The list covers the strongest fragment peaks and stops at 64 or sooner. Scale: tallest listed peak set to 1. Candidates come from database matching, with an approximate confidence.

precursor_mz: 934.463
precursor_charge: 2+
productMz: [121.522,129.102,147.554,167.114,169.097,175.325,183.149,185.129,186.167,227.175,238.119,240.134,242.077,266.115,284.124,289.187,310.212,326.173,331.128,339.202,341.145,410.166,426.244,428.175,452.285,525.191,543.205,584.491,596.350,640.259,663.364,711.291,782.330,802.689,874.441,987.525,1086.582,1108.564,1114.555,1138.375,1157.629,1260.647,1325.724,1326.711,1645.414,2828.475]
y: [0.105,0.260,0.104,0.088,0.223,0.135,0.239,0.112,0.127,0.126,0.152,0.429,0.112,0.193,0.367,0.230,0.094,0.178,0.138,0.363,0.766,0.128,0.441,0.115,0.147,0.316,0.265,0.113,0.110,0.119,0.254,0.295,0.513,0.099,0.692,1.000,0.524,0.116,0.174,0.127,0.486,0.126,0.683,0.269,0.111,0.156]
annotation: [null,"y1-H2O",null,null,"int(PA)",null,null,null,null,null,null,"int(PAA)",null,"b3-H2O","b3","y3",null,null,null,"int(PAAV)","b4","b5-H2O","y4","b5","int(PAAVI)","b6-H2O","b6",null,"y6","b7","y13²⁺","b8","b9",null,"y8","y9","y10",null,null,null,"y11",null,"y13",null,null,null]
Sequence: [Gln->pyro-Glu]-QTAGSDPAAVIYDAVHAAK [99%]
Modified residues: cyclisation to pyroglutamate on the N-terminus
Share of listed intensity explained: 75%
Cleavages seen: 12 of 18
Precursor neutral mass: 1866.911 Da
Order not shown by the fragments: Q1-A3, Y12-D13, A14-V15, A17-K19

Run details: The sample under study is from Bacillus subtilis subsp. subtilis str. 168. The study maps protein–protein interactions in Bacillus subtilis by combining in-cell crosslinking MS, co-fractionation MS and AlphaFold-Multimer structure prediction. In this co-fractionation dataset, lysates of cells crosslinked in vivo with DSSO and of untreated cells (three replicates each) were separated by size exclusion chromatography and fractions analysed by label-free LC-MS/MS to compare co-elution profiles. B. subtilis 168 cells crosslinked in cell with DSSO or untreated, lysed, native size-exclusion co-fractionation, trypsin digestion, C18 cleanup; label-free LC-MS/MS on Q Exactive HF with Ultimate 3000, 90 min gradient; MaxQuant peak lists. Peptides were produced with trypsin as the protease.